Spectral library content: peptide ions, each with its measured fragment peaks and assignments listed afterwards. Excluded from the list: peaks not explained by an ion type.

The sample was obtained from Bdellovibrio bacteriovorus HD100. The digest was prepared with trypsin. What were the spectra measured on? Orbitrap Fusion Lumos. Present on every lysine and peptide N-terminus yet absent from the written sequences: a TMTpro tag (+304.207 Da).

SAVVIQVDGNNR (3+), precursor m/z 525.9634
picco 175.119 int. 5 <y1>
picco 213.160 int. 1 <int. VI>
picco 242.149 int. 6 <int. IQ>
picco 272.135 int. 5 <y2-NH3>
picco 289.162 int. 2 <y2>
picco 305.214 int. 4 <cleaved tag>
picco 386.176 int. 2 <y3-NH3>
picco 392.246 int. 8 <b1>
picco 392.687 int. 7 <y7-H2O²⁺>
picco 435.288 int. 3 <a2>
picco 443.198 int. 4 <y4-NH3>
picco 460.225 int. 52 <y4>
picco 463.283 int. 38 <b2>
picco 534.357 int. 11 <a3>
picco 558.226 int. 4 <y5-NH3>
picco 562.351 int. 100 <b3>
picco 575.252 int. 42 <y5>
picco 633.425 int. 7 <a4>
picco 657.294 int. 2 <y6-NH3>
picco 661.420 int. 90 <b4>
picco 674.320 int. 38 <y6>
picco 774.504 int. 13 <b5>
picco 784.366 int. 4 <y7-H2O>
picco 785.353 int. 17 <y7-NH3>
picco 802.379 int. 29 <y7>
picco 902.565 int. 2 <b6>
picco 915.462 int. 9 <y8>
picco 1014.531 int. 1 <y9>
Conf.: confident, 99%

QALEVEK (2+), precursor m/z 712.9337
picco 305.214 int. 52 <cleaved tag>
picco 405.278 int. 22 <a1>
picco 433.273 int. 77 <b1>
picco 451.320 int. 90 <y1>
picco 476.315 int. 11 <a2>
picco 504.310 int. 63 <b2>
picco 562.351 int. 11 <y2-H2O>
picco 580.362 int. 60 <y2>
picco 589.398 int. 10 <a3>
picco 617.393 int. 61 <b3>
picco 679.430 int. 51 <y3>
picco 718.441 int. 10 <a4>
picco 746.436 int. 100 <b4>
picco 808.473 int. 49 <y4>
picco 845.506 int. 56 <b5>
picco 921.556 int. 31 <y5>
picco 974.547 int. 56 <b6>
picco 992.593 int. 46 <y6>
Conf.: confident, 99%

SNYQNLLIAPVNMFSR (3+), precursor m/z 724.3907
picco 136.076 int. 44 <imm. Y>
picco 175.119 int. 11 <y1>
picco 227.175 int. 5 <int. LL>
picco 243.108 int. 13 <int. QN>
picco 262.151 int. 5 <y2>
picco 292.129 int. 5 <int. YQ>
picco 311.171 int. 15 <int. PVN>
picco 392.246 int. 13 <b1>
picco 425.716 int. 13 <y7²⁺>
picco 506.289 int. 100 <b2>
picco 540.258 int. 4 <y4>
picco 637.276 int. 7 <y5-NH3>
picco 641.357 int. 13 <a3>
picco 654.302 int. 21 <y5>
picco 669.353 int. 69 <b3>
picco 753.371 int. 11 <y6>
picco 769.415 int. 6 <a4>
picco 797.411 int. 52 <b4>
picco 833.399 int. 7 <y7-NH3>
picco 850.421 int. 92 <y7>
picco 883.462 int. 9 <a5>
picco 894.431 int. 6 <b5-NH3>
picco 904.438 int. 6 <y8-NH3>
picco 911.454 int. 85 <b5>
picco 921.460 int. 77 <y8>
picco 996.546 int. 6 <a6>
picco 1017.513 int. 4 <y9-NH3>
picco 1024.538 int. 23 <b6>
picco 1034.543 int. 84 <y9>
picco 1137.618 int. 9 <b7>
picco 1147.626 int. 37 <y10>
picco 1260.720 int. 5 <y11>
picco 1374.751 int. 3 <y12>
Conf.: confident, 99%

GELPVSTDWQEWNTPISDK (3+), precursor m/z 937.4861
picco 159.092 int. 44 <imm. W>
picco 301.129 int. 13 <int. WN>
picco 302.114 int. 7 <int. DW>
picco 305.214 int. 13 <cleaved tag>
picco 315.145 int. 9 <int. WQ>
picco 432.261 int. 16 <y5²⁺>
picco 444.185 int. 7 <int. WQE>
picco 451.320 int. 43 <y1>
picco 482.784 int. 7 <y6²⁺>
picco 491.278 int. 22 <b2>
picco 500.233 int. 7 <int. PVSTD>
picco 566.347 int. 11 <y2>
picco 604.362 int. 77 <b3>
picco 653.379 int. 68 <y3>
picco 766.462 int. 10 <y4>
picco 772.490 int. 8 <a5>
picco 800.481 int. 53 <b5>
picco 863.514 int. 100 <y5>
picco 887.514 int. 14 <b6>
picco 964.565 int. 16 <y6>
picco 988.561 int. 10 <b7>
picco 1060.597 int. 9 <y7-H2O>
picco 1103.586 int. 55 <b8>
picco 1546.782 int. 7 <b11>
Conf.: confident, 99%